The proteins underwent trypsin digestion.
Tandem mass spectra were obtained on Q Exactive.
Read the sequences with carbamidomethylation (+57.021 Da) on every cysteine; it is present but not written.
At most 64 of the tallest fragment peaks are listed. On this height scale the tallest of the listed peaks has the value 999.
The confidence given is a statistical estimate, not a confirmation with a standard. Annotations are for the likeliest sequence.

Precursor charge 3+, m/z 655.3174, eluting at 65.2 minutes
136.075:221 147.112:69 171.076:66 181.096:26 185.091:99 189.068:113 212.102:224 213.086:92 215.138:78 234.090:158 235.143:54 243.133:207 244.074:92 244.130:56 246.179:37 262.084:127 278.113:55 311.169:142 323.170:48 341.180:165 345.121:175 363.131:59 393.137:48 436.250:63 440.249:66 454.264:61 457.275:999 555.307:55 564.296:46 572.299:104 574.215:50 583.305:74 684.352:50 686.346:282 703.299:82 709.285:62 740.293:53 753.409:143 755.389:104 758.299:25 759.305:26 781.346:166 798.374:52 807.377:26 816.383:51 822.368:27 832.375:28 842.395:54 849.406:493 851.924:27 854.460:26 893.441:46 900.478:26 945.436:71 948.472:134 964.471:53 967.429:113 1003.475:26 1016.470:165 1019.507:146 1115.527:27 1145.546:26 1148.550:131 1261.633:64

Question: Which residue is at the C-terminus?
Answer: Lysine [K].

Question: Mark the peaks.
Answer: y1 +K = 147.112, y2 +V = 246.179, y4 +PN = 457.275, y5 +D = 572.299, y6 +N = 686.346, y7 +Y = 849.406, y8 +V = 948.472, y9 +A = 1019.507, y10 +E = 1148.550, y11 +L = 1261.633, y15^2 = 851.924, b2 +CT = 262.084, b3 +T = 363.131, b6 +PDK = 703.299, b7 +L = 816.383, b8 +E = 945.436, b9 +A = 1016.470, b10 +V = 1115.527, y4-NH3 = 440.249, y7-NH3 = 832.375, y16-H2O^2 = 893.441, b2-H2O = 244.074, b3-H2O = 345.121, b7-H2O = 798.374, a2 = 234.090, PD-CO internal = 185.091, PN internal = 212.102, PD internal = 213.086, LE-CO internal = 215.138, LE internal = 243.133, YN internal = 278.113, PNV internal = 311.169, PDK internal = 341.180, YND internal = 393.137, PDKL internal = 454.264, PDKLE internal = 583.305, Y immonium = 136.075

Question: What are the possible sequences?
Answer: CTTPDKLEAVYNDPNVK [very high, 99%]

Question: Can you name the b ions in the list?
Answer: b2, b3, b6, b7, b8, b9 and b10.

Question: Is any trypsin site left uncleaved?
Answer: 1, namely after K6.